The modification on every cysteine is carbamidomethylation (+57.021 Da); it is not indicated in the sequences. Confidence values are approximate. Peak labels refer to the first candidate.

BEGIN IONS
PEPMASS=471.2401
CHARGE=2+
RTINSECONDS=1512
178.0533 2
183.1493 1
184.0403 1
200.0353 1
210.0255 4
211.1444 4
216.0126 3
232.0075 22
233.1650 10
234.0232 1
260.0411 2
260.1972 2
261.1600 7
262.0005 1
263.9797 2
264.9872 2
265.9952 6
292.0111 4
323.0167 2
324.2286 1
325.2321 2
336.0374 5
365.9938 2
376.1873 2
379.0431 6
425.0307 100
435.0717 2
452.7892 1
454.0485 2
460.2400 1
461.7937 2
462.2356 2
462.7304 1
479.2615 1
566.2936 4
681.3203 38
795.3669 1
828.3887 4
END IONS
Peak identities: 233.1650 is a2; 261.1600 is b2; 376.1873 is b3; 462.2356 is prec-H2O^2; 462.7304 is prec-NH3^2; 479.2615 is y4; 566.2936 is y5; 681.3203 is y6; 795.3669 is b7; 828.3887 is y7
Likeliest peptide: LFDSGFQK
Reliability: high
Molecular formula: C44H64N10O13; Calculated monoisotopic mass: 940.4654 Da; Intensity explained: 28%; Cleavages seen: 5 of 7; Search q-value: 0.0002; Neutral mass: 940.466 Da; Residues the ladder does not order: G5-Q7

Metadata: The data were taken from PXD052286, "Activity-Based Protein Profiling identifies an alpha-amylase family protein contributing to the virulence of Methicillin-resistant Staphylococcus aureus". The sample is from Staphylococcus aureus. Enzyme used for proteolysis: trypsin. The instrument in this experiment was LTQ Orbitrap; ions were fragmented by CID.